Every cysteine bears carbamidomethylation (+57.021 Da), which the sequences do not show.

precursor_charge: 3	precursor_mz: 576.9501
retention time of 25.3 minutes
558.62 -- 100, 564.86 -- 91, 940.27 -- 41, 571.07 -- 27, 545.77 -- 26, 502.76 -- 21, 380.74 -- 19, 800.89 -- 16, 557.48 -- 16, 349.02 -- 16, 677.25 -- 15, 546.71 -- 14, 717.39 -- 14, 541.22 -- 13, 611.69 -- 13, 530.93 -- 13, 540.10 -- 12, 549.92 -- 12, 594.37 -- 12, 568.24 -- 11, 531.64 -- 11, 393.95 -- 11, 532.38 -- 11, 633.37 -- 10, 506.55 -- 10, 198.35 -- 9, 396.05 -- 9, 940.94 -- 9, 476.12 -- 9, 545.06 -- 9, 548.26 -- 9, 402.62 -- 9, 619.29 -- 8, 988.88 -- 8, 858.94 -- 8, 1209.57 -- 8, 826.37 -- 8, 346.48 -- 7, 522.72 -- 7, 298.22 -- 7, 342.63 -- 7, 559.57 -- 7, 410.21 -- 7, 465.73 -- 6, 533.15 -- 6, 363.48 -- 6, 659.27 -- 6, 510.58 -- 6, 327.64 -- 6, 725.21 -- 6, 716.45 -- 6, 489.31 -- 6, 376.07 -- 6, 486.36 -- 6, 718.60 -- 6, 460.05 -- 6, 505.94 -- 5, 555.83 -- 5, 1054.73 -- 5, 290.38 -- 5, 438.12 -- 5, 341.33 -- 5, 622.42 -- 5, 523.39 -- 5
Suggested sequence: NSHICLLSSPGVDSSR
Confidence: probable
Alternative assignments: -
Modified residues: only the fixed ones | Calculated monoisotopic mass: 1727.8261 Da | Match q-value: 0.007 | From protein: Glycosyl transferase family 1 (C8U37_10243, A0A2T5IQ76) | Protein positions: 226-241 | Species: Trichococcus patagoniensis | Observed mass: 1727.828 Da | Residues the ladder does not order: N1-L6, L7-S8, P10-V12, S14-R16
Fragment assignments: y(3) 349.02 | y(7) 717.39 | y(8)²⁺ 402.62 | y(10)²⁺ 502.76 | b(9)²⁺ 506.55 | b(12)²⁺ 633.37 | b(5)-H2O 594.37 | precursor-H2O³⁺ 571.07

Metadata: organism=Trichococcus patagoniensis. Sample details: strain: DSM 18806T; material: cells; treatment: growth at 30 °C; extract: French press lysate, in-gel tryptic digest; fraction: gel slice c. Proteins were proteolysed with trypsin. Spectra were recorded on LTQ Orbitrap using CID fragmentation. Fragment m/z values are accurate only to about 0.5.